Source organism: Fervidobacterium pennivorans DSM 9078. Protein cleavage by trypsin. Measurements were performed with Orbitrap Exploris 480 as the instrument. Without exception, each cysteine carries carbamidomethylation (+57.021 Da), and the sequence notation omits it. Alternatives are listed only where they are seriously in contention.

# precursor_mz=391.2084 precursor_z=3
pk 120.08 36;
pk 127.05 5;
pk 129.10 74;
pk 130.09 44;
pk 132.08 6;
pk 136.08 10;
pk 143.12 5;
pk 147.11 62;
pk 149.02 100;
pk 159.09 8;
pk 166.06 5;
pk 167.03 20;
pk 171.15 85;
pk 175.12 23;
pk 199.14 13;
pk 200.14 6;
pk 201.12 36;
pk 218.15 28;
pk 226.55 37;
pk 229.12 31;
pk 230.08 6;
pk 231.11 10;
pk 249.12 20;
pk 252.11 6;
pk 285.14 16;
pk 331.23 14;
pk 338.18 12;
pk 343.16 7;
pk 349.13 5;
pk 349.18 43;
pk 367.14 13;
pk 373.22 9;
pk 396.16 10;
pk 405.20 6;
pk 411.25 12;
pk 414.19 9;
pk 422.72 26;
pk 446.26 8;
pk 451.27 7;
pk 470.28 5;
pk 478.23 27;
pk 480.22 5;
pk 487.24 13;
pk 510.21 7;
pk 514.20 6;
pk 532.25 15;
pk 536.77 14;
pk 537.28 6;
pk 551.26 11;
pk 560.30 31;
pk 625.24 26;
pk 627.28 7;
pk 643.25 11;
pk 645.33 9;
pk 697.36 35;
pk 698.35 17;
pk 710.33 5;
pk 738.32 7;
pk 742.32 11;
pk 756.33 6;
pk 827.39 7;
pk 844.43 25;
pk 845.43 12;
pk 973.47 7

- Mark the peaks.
  imm F: 120.08
y1-H2O: 129.10
y1-NH3: 130.09
y1: 147.11
a2: 171.15
b2: 199.14
y2-H2O: 200.14
y2-NH3: 201.12
y2: 218.15
VE internal: 229.12
ND internal: 230.08
HN internal: 252.11
FH internal: 285.14
y3: 331.23
NDL internal: 343.16
y6 2+: 349.18
HND internal: 367.14
y7 2+: 422.72
y4: 446.26
y8-H2O 2+: 478.23
HNDL internal: 480.22
y8 2+: 487.24
FHND internal: 514.20
y9 2+: 536.77
y5: 560.30
y6: 697.36
y7: 844.43
y8: 973.47

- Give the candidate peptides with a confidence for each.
  VVEFHNDLAK
Match confidence: near certain
Alternatives: none close

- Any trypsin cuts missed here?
  None.

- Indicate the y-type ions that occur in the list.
  y1, y2, y3, y4, y5, y6, y7, y8 and y9.

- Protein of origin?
  Phosphoglycerate dehydrogenase-like oxidoreductase (Ferpe_0822, H9UBP5), residues 114 to 123.